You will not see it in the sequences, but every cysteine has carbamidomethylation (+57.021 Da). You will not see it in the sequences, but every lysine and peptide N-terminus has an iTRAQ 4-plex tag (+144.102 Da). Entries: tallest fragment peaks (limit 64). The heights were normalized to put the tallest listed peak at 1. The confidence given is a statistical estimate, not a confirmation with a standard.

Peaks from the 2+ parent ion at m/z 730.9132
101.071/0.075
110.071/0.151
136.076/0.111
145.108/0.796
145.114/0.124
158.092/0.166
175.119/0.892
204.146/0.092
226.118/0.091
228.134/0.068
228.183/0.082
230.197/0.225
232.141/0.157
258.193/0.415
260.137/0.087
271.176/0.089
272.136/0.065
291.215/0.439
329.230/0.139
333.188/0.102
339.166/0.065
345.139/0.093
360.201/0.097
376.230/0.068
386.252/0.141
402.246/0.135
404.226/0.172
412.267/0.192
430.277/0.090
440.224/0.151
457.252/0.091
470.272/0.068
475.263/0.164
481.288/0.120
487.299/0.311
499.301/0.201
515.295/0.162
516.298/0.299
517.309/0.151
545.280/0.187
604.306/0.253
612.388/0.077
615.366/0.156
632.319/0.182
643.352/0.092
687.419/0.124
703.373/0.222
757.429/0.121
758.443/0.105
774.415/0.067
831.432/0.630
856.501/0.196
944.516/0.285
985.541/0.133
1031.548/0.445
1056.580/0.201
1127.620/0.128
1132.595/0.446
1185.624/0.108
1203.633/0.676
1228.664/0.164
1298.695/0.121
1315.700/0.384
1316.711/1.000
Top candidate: LATSLGASEQALR
Est. probability: 99%
Modified residues: only the fixed ones; Elemental formula: C59[13C]3H109N18[15N]O21; Calculated mass: 1459.8116 Da; Error: +0.1 ppm; Intensity explained: 51%; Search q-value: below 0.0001; Protein match: Lysophospholipid acyltransferase 5 (Lpcat3, Q91V01); Organism: Mus musculus
Assigned peaks: 101.071 = immonium Q, 145.108 = tag ion, 158.092 = y1-NH3, 175.119 = y1, 230.197 = a1, 258.193 = b1, 271.176 = y2-NH3, 329.230 = b2, 345.139 = int(SEQ), 412.267 = b3-H2O, 430.277 = b3, 470.272 = y4-NH3, 487.299 = y4, 499.301 = b4-H2O, 517.309 = b4, 612.388 = b5-H2O, 687.419 = b6, 703.373 = y6, 774.415 = y7, 831.432 = y8, 944.516 = y9, 1031.548 = y10, 1132.595 = y11, 1185.624 = y12-H2O, 1203.633 = y12

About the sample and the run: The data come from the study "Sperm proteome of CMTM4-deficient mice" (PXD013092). Organism(s): Mus musculus. Experimental condition: material: sperm; itraq mix: Cmtm4 knockout and wild type. Protease used: trypsin. MS used: Q Exactive.